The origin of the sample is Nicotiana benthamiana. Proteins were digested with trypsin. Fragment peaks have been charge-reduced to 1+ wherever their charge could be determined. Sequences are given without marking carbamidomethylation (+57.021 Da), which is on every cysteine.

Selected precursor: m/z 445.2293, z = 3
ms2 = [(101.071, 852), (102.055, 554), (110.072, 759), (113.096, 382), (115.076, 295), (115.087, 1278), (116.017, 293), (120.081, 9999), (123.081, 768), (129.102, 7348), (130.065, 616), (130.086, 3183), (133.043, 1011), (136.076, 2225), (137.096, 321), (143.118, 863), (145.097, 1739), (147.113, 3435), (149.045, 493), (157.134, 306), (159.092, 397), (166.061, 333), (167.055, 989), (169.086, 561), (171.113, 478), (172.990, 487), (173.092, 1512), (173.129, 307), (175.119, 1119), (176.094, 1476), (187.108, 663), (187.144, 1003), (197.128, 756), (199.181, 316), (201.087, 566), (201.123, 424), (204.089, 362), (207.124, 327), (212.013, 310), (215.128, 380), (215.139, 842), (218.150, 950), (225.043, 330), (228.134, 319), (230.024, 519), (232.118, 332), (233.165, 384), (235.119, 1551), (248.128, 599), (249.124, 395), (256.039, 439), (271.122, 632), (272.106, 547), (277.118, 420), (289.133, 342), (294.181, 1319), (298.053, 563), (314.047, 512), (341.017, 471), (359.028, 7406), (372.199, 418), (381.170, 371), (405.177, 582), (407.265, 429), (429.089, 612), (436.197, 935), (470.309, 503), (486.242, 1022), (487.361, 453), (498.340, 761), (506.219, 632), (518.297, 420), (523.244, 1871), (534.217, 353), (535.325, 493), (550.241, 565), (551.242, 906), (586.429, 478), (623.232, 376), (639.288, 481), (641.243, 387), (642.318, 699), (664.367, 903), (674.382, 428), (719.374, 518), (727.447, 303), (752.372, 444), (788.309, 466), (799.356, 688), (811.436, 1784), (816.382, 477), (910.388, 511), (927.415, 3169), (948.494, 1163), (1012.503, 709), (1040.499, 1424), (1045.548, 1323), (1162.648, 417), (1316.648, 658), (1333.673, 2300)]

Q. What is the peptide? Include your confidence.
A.
#1 CKPHFEQLFK | very strong

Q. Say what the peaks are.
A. 101.071 (imm Q), 102.055 (imm E), 110.072 (imm H), 120.081 (imm F), 129.102 (y(1)-18), 130.086 (y(1)-17), 133.043 (a(1)), 147.113 (y(1)), 271.122 (b(2)-18), 272.106 (b(2)-17), 289.133 (b(2)), 294.181 (y(2)), 405.177 (FEQ internal), 407.265 (y(3)), 506.219 (b(4)-17), 518.297 (y(4)-17), 523.244 (b(4)), 535.325 (y(4)), 639.288 (PHFEQ internal), 664.367 (y(5)), 752.372 (PHFEQL internal), 799.356 (b(6)), 811.436 (y(6)), 910.388 (b(7)-17), 927.415 (b(7)), 948.494 (y(7)), 1012.503 (a(8)), 1040.499 (b(8)), 1045.548 (y(8)), 1333.673 (precursor)

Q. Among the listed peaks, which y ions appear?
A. y1, y2, y3, y4, y5, y6, y7 and y8.

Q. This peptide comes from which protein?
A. Pollen-specific protein SF3-like (LOC104228432, A0A1U7WKV4, Nicotiana sylvestris), residues 58 to 67 (not unique: other genes encoding it, 3).

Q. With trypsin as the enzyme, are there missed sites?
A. Missed cleavages: none.

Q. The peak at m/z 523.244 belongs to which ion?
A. The peak at m/z 523.244 is the ion b(4), which here means the first 4 residues (CKPH), charge 1+.